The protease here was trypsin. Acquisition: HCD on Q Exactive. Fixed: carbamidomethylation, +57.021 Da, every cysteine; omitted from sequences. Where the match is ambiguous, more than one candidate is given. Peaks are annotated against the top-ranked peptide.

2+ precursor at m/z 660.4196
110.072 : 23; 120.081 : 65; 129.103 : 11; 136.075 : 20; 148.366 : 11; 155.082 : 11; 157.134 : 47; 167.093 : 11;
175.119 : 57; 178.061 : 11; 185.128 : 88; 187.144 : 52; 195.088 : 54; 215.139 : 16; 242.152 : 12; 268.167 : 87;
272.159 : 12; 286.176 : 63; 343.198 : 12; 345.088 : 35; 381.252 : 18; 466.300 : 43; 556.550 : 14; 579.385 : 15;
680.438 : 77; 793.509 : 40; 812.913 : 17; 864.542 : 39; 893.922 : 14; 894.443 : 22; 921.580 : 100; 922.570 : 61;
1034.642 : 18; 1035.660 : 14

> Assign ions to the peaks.
157.134 is a2, 185.128 is b2, 187.144 is int. LT-CO, 215.139 is int. LT, 242.152 is int. LGA, 268.167 is b3-H2O, 272.159 is int. TLG, 286.176 is b3, 343.198 is int. TLGA, 381.252 is b4-H2O, 466.300 is y4, 579.385 is y5, 680.438 is y6, 793.509 is y7, 864.542 is y8, 921.580 is y9, 1034.642 is y10

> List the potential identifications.
1. ALTLGALTLPLAR(+10)	near certain

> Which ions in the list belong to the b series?
b2 and b3.

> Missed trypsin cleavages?
No.

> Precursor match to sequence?
Compared with the calculated m/z (660.4179), the error amounts to +2.6 ppm.